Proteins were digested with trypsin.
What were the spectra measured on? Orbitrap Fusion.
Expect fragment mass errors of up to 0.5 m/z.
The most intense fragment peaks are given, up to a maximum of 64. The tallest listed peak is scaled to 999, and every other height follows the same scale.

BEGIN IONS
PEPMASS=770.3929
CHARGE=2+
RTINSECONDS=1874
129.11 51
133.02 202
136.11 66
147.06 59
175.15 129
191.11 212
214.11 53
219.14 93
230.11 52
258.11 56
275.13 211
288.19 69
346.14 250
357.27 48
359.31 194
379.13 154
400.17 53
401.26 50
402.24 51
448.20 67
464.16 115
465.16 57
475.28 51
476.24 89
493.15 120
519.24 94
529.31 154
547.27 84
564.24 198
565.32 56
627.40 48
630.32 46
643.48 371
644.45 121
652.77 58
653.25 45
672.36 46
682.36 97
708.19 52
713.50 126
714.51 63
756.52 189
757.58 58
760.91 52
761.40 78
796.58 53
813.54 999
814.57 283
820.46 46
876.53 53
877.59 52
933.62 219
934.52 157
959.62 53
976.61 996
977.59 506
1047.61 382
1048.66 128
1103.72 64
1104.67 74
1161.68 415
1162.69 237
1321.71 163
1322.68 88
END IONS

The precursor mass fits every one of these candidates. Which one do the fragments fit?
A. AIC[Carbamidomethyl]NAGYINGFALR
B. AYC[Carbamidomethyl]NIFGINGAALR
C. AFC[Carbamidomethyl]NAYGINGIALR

C, namely AFC[Carbamidomethyl]NAYGINGIALR. Matching b and y ions: 4 for A, 6 for B and 15 for C.

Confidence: confident
Fragment ions:
136.11 imm Y
175.15 y1
191.11 a2
219.14 b2
288.19 y2
359.31 y3
379.13 b3
475.28 b4-18
476.24 b4-17
493.15 b4
529.31 y5
547.27 b5-17
564.24 b5
565.32 b5 isotope
643.48 y6
644.45 y6 isotope
756.52 y7
757.58 y7 isotope
761.40 precursor-18^2
796.58 y8-17
813.54 y8
814.57 y8 isotope
959.62 y9-17
976.61 y9
977.59 y9 isotope
1047.61 y10
1048.66 y10 isotope
1161.68 y11
1162.69 y11 isotope
1321.71 y12
1322.68 y12 isotope